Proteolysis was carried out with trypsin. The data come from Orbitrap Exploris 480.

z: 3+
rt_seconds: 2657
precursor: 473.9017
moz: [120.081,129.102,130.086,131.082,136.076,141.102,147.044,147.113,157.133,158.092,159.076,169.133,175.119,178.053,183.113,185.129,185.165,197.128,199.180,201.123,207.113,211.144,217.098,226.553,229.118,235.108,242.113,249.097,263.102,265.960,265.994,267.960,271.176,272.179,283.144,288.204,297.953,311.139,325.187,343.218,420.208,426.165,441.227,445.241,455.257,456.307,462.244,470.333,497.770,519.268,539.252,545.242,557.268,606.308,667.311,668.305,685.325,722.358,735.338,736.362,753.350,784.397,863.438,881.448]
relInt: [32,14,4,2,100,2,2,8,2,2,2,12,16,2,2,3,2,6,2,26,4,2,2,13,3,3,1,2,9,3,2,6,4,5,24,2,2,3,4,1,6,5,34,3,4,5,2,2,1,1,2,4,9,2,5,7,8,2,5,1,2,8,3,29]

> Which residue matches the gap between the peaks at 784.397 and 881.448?
gap=97.051; residue=proline (P); residue mass=97.053

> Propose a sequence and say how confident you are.
#1 YFDIPVQHGSEK (confidence 0.99)

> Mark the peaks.
y1 at 147.113 | y4 at 420.208 | y5 at 557.268 | y6 at 685.325 | y7 at 784.397 | y8 at 881.448 | y8++ at 441.227 | y9++ at 497.770 | b2 at 311.139 | b3 at 426.165 | b4 at 539.252 | b7 at 863.438 | y1-H2O at 129.102 | y1-NH3 at 130.086 | y6-H2O at 667.311 | y6-NH3 at 668.305 | a2 at 283.144 | internal-PV-CO at 169.133 | internal-PV at 197.128 | internal-DI-CO at 201.123 | internal-IP at 211.144 | internal-DI at 229.118 | internal-FD-CO at 235.108 | internal-FD at 263.102 | internal-PVQ at 325.187 | internal-PVQH at 462.244 | internal-PVQHG at 519.268 | immonium F at 120.081 | immonium Y at 136.076

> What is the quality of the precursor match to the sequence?
The error is +0.2 ppm, given a calculated m/z of 473.9016.

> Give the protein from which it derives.
Ribosomal protein uS12 methylthiotransferase RimO (rimO, H9UDW7), residues 252 to 263.